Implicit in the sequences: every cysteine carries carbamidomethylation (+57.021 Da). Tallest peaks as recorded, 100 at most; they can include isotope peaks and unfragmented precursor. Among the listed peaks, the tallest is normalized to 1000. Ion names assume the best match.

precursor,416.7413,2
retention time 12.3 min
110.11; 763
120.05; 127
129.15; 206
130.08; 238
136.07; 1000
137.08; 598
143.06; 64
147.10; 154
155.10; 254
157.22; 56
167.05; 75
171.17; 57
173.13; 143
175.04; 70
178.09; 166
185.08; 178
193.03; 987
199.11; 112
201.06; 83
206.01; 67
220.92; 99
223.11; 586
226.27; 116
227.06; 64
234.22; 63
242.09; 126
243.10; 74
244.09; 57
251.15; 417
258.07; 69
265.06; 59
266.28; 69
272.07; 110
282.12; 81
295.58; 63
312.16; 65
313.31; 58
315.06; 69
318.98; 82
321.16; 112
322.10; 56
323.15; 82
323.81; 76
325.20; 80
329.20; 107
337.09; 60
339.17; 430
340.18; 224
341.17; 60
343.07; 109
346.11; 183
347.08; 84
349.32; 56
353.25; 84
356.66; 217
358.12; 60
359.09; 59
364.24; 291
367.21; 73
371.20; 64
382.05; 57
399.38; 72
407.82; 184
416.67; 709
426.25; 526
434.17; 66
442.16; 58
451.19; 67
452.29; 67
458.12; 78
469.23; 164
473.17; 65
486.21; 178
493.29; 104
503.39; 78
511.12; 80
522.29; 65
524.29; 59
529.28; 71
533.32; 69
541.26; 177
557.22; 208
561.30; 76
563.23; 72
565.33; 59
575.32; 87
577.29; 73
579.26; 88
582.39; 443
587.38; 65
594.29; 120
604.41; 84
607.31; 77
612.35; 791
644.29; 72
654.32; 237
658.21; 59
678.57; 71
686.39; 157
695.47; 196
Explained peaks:
y1: 155.10
a2: 223.11
y2 or y4-H2O++: 226.27
b2: 251.15
y3-NH3: 323.15
y3: 340.18
b3: 364.24
p-H2O++: 407.82
y4-H2O: 451.19
y4: 469.23
b4: 493.29
y5-NH3: 565.33
y5: 582.39
b5: 607.31
y6: 695.47
Best match: HIIENAK[+8.0142]
Estimated probability: 0.98
PTMs: a heavy SILAC label on K7
Monoisotopic mass: 831.4694 Da
Precursor mass error: -1.6 ppm
Bond coverage: 6 of 6
Order taken from the database: none

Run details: The specimen is from Homo sapiens. Sample details: strain: HEK293 Flp-In T-REx; material: whole cell lysate; medium: SILAC DMEM high glucose with 10% dialyzed FBS; time: 72 h after siRNA transfection; silac mix: TRABD siRNA versus non-targeting siRNA. The protease used was trypsin. Precursors were fragmented using HCD; instrument: Orbitrap Ascend. Fragment m/z values are accurate only to about 0.5.